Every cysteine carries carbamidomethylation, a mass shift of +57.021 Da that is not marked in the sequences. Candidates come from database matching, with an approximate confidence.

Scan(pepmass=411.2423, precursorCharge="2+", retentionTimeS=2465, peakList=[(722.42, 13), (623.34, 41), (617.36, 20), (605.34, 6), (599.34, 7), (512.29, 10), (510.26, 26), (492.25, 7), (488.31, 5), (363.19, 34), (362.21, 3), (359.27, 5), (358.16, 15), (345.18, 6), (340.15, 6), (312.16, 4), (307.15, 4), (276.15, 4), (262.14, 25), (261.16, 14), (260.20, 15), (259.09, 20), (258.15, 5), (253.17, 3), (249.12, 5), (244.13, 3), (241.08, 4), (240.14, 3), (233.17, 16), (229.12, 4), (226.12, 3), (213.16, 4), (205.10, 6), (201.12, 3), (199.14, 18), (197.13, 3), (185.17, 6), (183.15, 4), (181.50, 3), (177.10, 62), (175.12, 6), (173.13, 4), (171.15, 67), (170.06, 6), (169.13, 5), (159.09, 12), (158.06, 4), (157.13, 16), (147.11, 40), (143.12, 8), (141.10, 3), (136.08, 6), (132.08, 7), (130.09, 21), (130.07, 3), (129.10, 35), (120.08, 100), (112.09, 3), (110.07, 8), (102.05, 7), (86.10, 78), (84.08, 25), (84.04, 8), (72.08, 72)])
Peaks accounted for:
72.08 V immonium
84.08 K-NH3 immonium
86.10 L/I immonium
120.08 F immonium
129.10 y1-H2O
130.09 y1-NH3
147.11 y1
171.15 a2
185.17 VL-CO internal
199.14 b2
213.16 VL internal
233.17 LF-CO internal
244.13 y2-H2O
249.12 FT internal
261.16 LF internal
262.14 y2
345.18 y3-H2O
362.21 LFT internal
363.19 y3
492.25 y4-H2O
510.26 y4
605.34 y5-H2O
623.34 y5
722.42 y6
Candidate: VVLFTDK
Chance of being right: 99%
Modified residues: none
Chemical formula: C39H64N8O11
Mass error: +0.7 ppm
Explained intensity: 67%
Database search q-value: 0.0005
Neutral mass: 820.470 Da
Order not fixed by the main ion series: none

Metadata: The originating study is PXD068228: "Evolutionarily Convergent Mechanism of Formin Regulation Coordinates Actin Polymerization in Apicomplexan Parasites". The sample derives from Toxoplasma gondii ME49. Enzymatic digestion was performed using trypsin. The instrument used was Orbitrap Eclipse.